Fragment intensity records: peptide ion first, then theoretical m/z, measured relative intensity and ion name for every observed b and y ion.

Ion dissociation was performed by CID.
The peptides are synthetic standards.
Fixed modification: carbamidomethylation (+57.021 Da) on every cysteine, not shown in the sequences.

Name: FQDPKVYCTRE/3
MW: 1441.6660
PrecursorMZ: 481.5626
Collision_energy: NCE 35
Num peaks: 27
148.060 1 y(1)
203.108 1 y(3)(2+)
276.134 14 b(2)
283.124 1 y(4)(2+)
304.162 1 y(2)
308.658 1 b(5)(2+)
358.192 1 b(6)(2+)
364.655 1 y(5)(2+)
391.161 28 b(3)
405.209 2 y(3)
414.189 1 y(6)(2+)
439.724 1 b(7)(2+)
488.214 1 b(4)
519.739 1 b(8)(2+)
526.763 100 y(8)(2+)
565.240 3 y(4)
570.263 1 b(9)(2+)
584.277 66 y(9)(2+)
616.309 1 b(5)
648.306 10 y(10)(2+)
648.314 10 b(10)(2+)
715.377 1 b(6)
728.303 4 y(5)
827.372 4 y(6)
878.441 1 b(7)
955.467 1 y(7)
1052.519 1 y(8)

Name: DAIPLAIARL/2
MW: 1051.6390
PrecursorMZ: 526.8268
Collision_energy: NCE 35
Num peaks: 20
187.071 6 b(2)
272.184 6 y(5)(2+)
288.203 3 y(2)
300.155 30 b(3)
359.240 9 y(3)
377.253 61 y(7)(2+)
397.208 1 b(4)
433.795 6 y(8)(2+)
461.279 27 b(9)(2+)
472.324 4 y(4)
510.292 1 b(5)
543.361 5 y(5)
581.329 4 b(6)
656.445 1 y(6)
694.413 8 b(7)
753.498 100 y(7)
765.451 3 b(8)
866.582 1 y(8)
921.552 4 b(9)
937.619 1 y(9)

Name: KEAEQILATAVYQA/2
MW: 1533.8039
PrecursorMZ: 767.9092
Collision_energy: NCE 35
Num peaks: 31
218.114 2 y(2)
258.145 2 b(2)
329.182 1 b(3)
381.177 31 y(3)
406.729 1 b(7)(2+)
442.248 2 b(8)(2+)
458.225 5 b(4)
480.245 9 y(4)
492.772 1 b(9)(2+)
528.290 7 b(10)(2+)
551.282 18 y(5)
577.824 23 b(11)(2+)
586.283 6 b(5)
652.330 32 y(6)
659.356 21 b(12)(2+)
699.367 37 b(6)
723.367 70 y(7)
723.385 70 b(13)(2+)
812.451 61 b(7)
836.451 24 y(8)
883.488 57 b(8)
949.535 5 y(9)
984.536 46 b(9)
1055.573 34 b(10)
1077.594 3 y(10)
1154.642 100 b(11)
1206.636 1 y(11)
1277.674 1 y(12)
1317.705 42 b(12)
1406.716 1 y(13)
1445.763 1 b(13)

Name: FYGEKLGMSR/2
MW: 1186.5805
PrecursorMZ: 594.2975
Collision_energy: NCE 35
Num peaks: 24
175.119 4 y(1)
262.151 4 y(2)
282.152 1 y(5)(2+)
311.139 18 b(2)
313.153 1 b(5)(2+)
346.200 7 y(6)(2+)
368.160 9 b(3)
393.191 7 y(3)
398.205 4 b(7)(2+)
439.232 61 y(8)(2+)
450.213 65 y(4)
497.203 12 b(4)
507.242 4 b(9)(2+)
520.763 66 y(9)(2+)
563.297 83 y(5)
625.298 6 b(5)
691.392 51 y(6)
738.382 23 b(6)
795.404 4 b(7)
820.435 13 y(7)
877.456 100 y(8)
926.444 4 b(8)
1013.476 11 b(9)
1040.519 5 y(9)

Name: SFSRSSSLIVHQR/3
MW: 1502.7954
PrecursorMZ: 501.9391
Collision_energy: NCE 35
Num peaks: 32
175.119 14 y(1)
220.622 14 y(3)(2+)
235.108 6 b(2)
270.156 16 y(4)(2+)
283.140 3 b(5)(2+)
303.178 27 y(2)
322.140 3 b(3)
326.698 20 y(5)(2+)
370.172 8 b(7)(2+)
383.240 8 y(6)(2+)
426.714 6 b(8)(2+)
426.756 6 y(7)(2+)
440.236 82 y(3)
470.272 36 y(8)(2+)
478.241 19 b(4)
483.256 87 b(9)(2+)
513.788 3 y(9)(2+)
532.790 6 b(10)(2+)
539.305 100 y(4)
565.273 6 b(5)
601.320 20 b(11)(2+)
635.355 41 y(11)(2+)
652.305 45 b(6)
652.389 45 y(5)
665.349 10 b(12)(2+)
739.337 12 b(7)
765.473 3 y(6)
852.421 54 b(8)
852.505 54 y(7)
965.505 22 b(9)
1064.573 8 b(10)
1201.632 1 b(11)